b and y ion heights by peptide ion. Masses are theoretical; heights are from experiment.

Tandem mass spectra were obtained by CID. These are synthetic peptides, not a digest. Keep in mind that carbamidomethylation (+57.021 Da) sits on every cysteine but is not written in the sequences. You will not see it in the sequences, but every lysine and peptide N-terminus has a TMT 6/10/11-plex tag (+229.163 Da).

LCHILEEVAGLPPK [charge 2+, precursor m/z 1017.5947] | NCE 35
1691.935; 8 (y13)
1658.914; 2 (b13)
1561.861; 3 (b12)
1531.905; 2 (y12)
1464.808; 58 (b11)
1394.846; 2 (y11)
1351.724; 31 (b10)
1294.703; 20 (b9)
1281.762; 7 (y10)
1223.666; 22 (b8)
1168.677; 5 (y9)
1124.597; 22 (b7)
1039.635; 4 (y8)
995.555; 17 (b6)
910.592; 8 (y7)
866.512; 11 (b5)
846.471; 3 (y13^2+)
829.961; 2 (b13^2+)
811.524; 15 (y6)
766.456; 1 (y12^2+)
753.428; 17 (b4)
740.487; 11 (y5)
732.908; 2 (b11^2+)
683.465; 7 (y4)
676.366; 5 (b10^2+)
647.855; 2 (b9^2+)
641.384; 6 (y10^2+)
640.344; 13 (b3)
612.336; 7 (b8^2+)
570.381; 100 (y3)
562.802; 2 (b7^2+)
503.285; 4 (b2)
473.328; 20 (y2)
455.800; 1 (y7^2+)
376.276; 53 (y1)
343.254; 9 (b1)

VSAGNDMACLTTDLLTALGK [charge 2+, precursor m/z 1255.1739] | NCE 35
1966.019; 3 (y16)
1963.967; 4 (b17)
1892.930; 6 (b16)
1851.976; 13 (y15)
1791.882; 16 (b15)
1736.949; 40 (y14)
1678.798; 11 (b14)
1605.908; 15 (y13)
1565.714; 35 (b13)
1534.871; 24 (y12)
1450.687; 4 (b12)
1374.841; 25 (y11)
1349.639; 13 (b11)
1261.756; 12 (y10)
1160.709; 29 (y9)
1135.507; 21 (b9)
1059.661; 22 (y8)
1047.542; 2 (y18^2+)
983.513; 2 (y16^2+)
975.477; 35 (b8)
944.634; 85 (y7)
926.492; 6 (y15^2+)
904.440; 29 (b7)
868.978; 1 (y14^2+)
831.550; 28 (y6)
803.458; 2 (y13^2+)
773.399; 100 (b6)
767.939; 2 (y12^2+)
718.466; 40 (y5)
658.372; 13 (b5)
631.382; 1 (y10^2+)
617.418; 27 (y4)
546.381; 24 (y3)
544.329; 8 (b4)
487.308; 7 (b3)
433.297; 29 (y2)
416.271; 8 (b2)
376.276; 8 (y1)

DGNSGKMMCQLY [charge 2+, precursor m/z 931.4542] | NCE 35
1517.711; 20 (y11)
1460.690; 2 (y10)
1439.685; 2 (b9)
1346.647; 5 (y9)
1279.654; 8 (b8)
1259.615; 6 (y8)
1202.593; 4 (y7)
1148.613; 9 (b7)
1017.573; 9 (b6)
845.335; 7 (y6)
840.917; 100 (b11^2+)
784.375; 100 (b10^2+)
759.359; 12 (y11^2+)
730.849; 5 (y10^2+)
720.346; 39 (b9^2+)
714.295; 3 (y5)
673.827; 5 (y9^2+)
660.315; 5 (b5)
640.331; 14 (b8^2+)
603.294; 4 (b4)
601.800; 1 (y7^2+)
583.254; 2 (y4)
574.810; 9 (b7^2+)
516.262; 5 (b3)
509.290; 9 (b6^2+)
423.224; 1 (y3)
402.219; 3 (b2)
345.197; 19 (b1)

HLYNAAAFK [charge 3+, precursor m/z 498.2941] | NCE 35
970.531; 2 (b7)
899.494; 2 (b6)
828.457; 2 (b5)
757.419; 1 (b4)
736.456; 1 (y5)
665.418; 12 (y4)
643.377; 3 (b3)
594.381; 38 (y3)
559.303; 8 (b8^2+)
523.344; 56 (y2)
485.769; 100 (b7^2+)
480.313; 1 (b2)
450.250; 70 (b6^2+)
425.753; 1 (y6^2+)
414.732; 46 (b5^2+)
379.213; 12 (b4^2+)
376.276; 26 (y1)
333.213; 1 (y4^2+)
297.694; 2 (y3^2+)
262.176; 2 (y2^2+)

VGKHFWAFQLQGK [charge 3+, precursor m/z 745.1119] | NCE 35
1431.830; 2 (b8)
1353.752; 3 (y9)
1284.762; 2 (b7)
1213.725; 2 (b6)
1206.683; 10 (y8)
1027.645; 4 (b5)
1020.604; 18 (y7)
953.049; 17 (y12^2+)
949.567; 22 (y6)
929.530; 8 (b12^2+)
924.538; 2 (y11^2+)
901.019; 40 (b11^2+)
880.577; 5 (b4)
836.990; 57 (b10^2+)
802.498; 18 (y5)
780.448; 100 (b9^2+)
716.419; 59 (b8^2+)
674.440; 42 (y4)
642.885; 68 (b7^2+)
607.366; 45 (b6^2+)
603.845; 1 (y8^2+)
561.356; 38 (y3)
514.326; 33 (b5^2+)
475.287; 2 (y6^2+)
440.792; 18 (b4^2+)
433.297; 26 (y2)
386.260; 1 (b2)
376.276; 16 (y1)
372.263; 3 (b3^2+)
329.239; 3 (b1)

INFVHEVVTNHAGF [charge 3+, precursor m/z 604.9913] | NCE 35
1110.533; 7 (y10)
973.474; 27 (y9)
844.431; 42 (y8)
840.493; 7 (b5)
824.444; 13 (b13^2+)
795.933; 4 (b12^2+)
760.415; 47 (b11^2+)
745.363; 38 (y7)
703.434; 98 (b4)
691.885; 71 (b10^2+)
678.838; 9 (y12^2+)
646.294; 22 (y6)
634.864; 13 (b9^2+)
584.340; 80 (b8^2+)
555.770; 71 (y10^2+)
545.247; 11 (y5)
534.806; 62 (b7^2+)
487.241; 4 (y9^2+)
485.271; 100 (b6^2+)
457.297; 18 (b2)
431.204; 9 (y4)
422.719; 2 (y8^2+)
420.750; 53 (b5^2+)
343.254; 7 (b1)
294.145; 4 (y3)
223.108; 2 (y2)